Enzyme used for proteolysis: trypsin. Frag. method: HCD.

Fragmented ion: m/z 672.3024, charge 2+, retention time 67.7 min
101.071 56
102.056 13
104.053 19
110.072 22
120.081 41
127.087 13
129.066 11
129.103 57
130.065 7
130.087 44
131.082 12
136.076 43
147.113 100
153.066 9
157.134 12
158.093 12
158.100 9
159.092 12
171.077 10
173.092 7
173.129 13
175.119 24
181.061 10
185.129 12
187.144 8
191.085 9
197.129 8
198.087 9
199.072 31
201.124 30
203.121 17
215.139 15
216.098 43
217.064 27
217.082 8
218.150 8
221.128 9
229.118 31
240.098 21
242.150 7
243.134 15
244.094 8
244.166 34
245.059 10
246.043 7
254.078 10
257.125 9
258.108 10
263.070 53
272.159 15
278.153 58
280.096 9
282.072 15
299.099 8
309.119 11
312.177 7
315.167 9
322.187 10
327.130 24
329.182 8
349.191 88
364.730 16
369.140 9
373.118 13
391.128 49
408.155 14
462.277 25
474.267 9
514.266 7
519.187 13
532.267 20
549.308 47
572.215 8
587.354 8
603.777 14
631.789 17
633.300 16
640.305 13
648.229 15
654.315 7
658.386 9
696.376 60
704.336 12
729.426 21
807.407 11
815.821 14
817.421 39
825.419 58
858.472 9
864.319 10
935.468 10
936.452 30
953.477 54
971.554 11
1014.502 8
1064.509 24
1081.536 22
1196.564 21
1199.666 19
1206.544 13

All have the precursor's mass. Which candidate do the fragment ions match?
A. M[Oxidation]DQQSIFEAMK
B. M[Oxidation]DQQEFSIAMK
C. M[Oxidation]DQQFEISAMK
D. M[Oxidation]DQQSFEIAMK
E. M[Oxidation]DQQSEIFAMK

Option B: M[Oxidation]DQQEFSIAMK.

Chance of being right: 99%
Fragment annotation:
101.071,immonium Q
102.056,immonium E
104.053,immonium M
120.081,immonium F
129.103,y1-H2O
130.087,y1-NH3
147.113,y1
157.134,internal-IA-CO
173.129,internal-SI-CO
185.129,internal-IA
199.072,b2-CH4SO
201.124,internal-SI
216.098,internal-DQ-CO
240.098,internal-QE-H2O
244.094,internal-DQ
245.059,b2-H2O
257.125,internal-QQ
258.108,internal-QE
263.070,b2
272.159,internal-SIA
278.153,y2
327.130,b3-CH4SO
349.191,y3
373.118,b3-H2O
391.128,b3
462.277,y4
519.187,b4
532.267,y9-H2O^2+
549.308,y5
640.305,parent-CH4SO^2+
648.229,b5
696.376,y6
807.407,y7-H2O
825.419,y7
864.319,b7-H2O
935.468,y8-H2O
936.452,y8-NH3
953.477,y8
1064.509,y9-NH3
1081.536,y9
1196.564,y10